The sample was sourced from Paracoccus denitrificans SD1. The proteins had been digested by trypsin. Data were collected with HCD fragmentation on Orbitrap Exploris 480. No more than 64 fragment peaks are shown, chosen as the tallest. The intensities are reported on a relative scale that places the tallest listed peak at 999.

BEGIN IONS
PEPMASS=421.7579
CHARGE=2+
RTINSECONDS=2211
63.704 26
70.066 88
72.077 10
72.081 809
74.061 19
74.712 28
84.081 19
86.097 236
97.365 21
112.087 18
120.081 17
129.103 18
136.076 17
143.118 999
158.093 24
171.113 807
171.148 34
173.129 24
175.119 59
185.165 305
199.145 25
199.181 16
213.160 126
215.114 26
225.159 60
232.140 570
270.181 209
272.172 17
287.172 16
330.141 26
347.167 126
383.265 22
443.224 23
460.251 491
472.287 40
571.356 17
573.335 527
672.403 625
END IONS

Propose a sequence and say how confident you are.
AVVILDGR
Chance of being right: 0.99

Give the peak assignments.
y1 175.119
y2 232.140
y3 347.167
y4 460.251
y5 573.335
y5 2+ 287.172
y6 672.403
b2 171.113
b3 270.181
b4 383.265
y1-NH3 158.093
y2-NH3 215.114
y3-NH3 330.141
y4-NH3 443.224
a2 143.118
internal-VV-CO 171.148
internal-VI-CO 185.165
internal-VV 199.145
internal-VI 213.160
imm(V) 72.081
imm(L/I) 86.097
imm(R-NH3) 112.087

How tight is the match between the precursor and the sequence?
With a calculated m/z of 421.7584, the error comes to -1.1 ppm.

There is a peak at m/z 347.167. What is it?
m/z 347.167 represents y3, namely the last 3 residues (DGR), charge 1+.